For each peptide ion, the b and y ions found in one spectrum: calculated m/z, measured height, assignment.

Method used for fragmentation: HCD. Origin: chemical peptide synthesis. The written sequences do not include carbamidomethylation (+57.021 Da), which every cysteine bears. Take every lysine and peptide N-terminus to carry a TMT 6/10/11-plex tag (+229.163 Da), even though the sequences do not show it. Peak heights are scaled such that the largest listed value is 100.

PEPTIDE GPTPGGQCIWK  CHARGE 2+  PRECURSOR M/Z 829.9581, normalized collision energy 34
287.192 62 b_1
376.276 96 y_1
384.244 8 b_2
485.292 100 b_3
562.355 100 y_2
587.816 34 y_8++
638.339 3 y_9++
639.366 12 b_5
675.439 23 y_3
686.866 8 y_10++
696.388 13 b_6
824.446 27 b_7
835.470 26 y_4
963.528 8 y_5
984.477 33 b_8
1020.550 13 y_6
1077.571 11 y_7
1097.561 29 b_9
1174.624 68 y_8
1275.672 6 y_9
1283.640 13 b_10
1372.724 9 y_10

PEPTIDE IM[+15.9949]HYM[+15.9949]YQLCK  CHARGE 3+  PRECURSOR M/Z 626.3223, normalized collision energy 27
268.657 7 y_2++
314.178 12 b_3++
325.199 5 y_3++
343.254 2 b_1
376.276 29 y_1
389.228 5 y_4++
395.710 28 b_4++
469.227 77 b_5++
470.760 7 y_5++
490.290 4 b_2
536.306 94 y_2
544.278 5 y_6++
550.759 39 b_6++
614.788 100 b_7++
627.349 30 b_3
649.390 79 y_3
671.330 23 b_8++
694.339 1 y_8++
751.346 3 b_9++
777.449 21 y_4
790.412 6 b_4
937.447 3 b_5
940.512 19 y_5
1087.548 3 y_6
1100.511 2 b_6

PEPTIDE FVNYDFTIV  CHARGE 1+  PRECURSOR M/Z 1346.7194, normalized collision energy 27
377.239 21 b_1
476.307 31 b_2
590.350 28 b_3
753.413 30 b_4
868.440 100 b_5
1015.509 48 b_6
1116.556 69 b_7
1229.640 65 b_8

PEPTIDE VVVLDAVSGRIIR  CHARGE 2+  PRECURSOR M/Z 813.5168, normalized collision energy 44
175.119 28 y_1
288.203 5 y_2
329.239 100 b_1
401.287 8 y_3
428.307 69 b_2
436.277 5 y_8++
527.375 34 b_3
557.388 3 y_4
613.377 7 b_10++
614.410 2 y_5
640.460 8 b_4
649.401 1 y_12++
669.919 2 b_11++
701.442 2 y_6
755.486 33 b_5
800.510 1 y_7
826.524 16 b_6
871.547 15 y_8
925.592 5 b_7
986.574 2 y_9
1012.624 2 b_8
1099.658 3 y_10
1198.727 2 y_11
1297.795 3 y_12

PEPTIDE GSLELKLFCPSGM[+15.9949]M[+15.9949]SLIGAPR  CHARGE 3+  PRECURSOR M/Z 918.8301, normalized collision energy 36
175.119 9 y_1
272.172 19 y_2
287.192 8 b_1
343.209 5 y_3
374.224 11 b_2
400.230 23 y_4
487.308 10 b_3
513.314 11 y_5
543.850 70 b_6++
600.392 62 b_7++
616.350 34 b_4
624.807 2 y_12++
626.398 11 y_6
673.926 80 b_8++
713.430 18 y_7
729.434 15 b_5
753.941 100 b_9++
802.468 2 b_10++
845.984 15 b_11++
874.495 23 b_12++
948.012 7 b_13++
1065.046 3 b_15++
1086.692 10 b_6
1178.130 5 b_17++
1248.608 10 y_12
1290.686 4 b_20++
1506.875 7 b_9

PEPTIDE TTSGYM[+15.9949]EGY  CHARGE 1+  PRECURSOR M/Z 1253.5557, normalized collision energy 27
331.218 24 b_1
432.266 34 b_2
515.181 5 y_4
519.298 35 b_3
576.319 33 b_4
735.265 3 y_6
739.382 100 b_5
886.418 46 b_6
923.345 8 y_8
1015.460 94 b_7
1072.482 41 b_8